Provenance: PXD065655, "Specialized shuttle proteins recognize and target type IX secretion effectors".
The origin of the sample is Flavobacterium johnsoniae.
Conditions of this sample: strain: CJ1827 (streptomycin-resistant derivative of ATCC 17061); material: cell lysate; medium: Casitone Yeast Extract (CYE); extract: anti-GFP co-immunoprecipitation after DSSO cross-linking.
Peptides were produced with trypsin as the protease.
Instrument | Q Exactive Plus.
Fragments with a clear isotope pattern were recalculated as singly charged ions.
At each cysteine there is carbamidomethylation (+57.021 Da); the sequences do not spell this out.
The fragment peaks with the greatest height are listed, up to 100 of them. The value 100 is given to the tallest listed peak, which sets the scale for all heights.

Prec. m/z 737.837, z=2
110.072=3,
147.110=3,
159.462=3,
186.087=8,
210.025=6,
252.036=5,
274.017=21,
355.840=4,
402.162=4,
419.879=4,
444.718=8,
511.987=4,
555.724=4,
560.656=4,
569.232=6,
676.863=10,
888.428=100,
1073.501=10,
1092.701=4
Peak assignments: 888.428: y8, 444.718: y8++, 1073.501: y10 +GQ, 186.087: b2 +AN, 402.162: b4 +SE, 569.232: b6-H2O
Best candidate: ANSEGQPGPQNYGR
Confidence: 60%
Could also be: anything else, 40%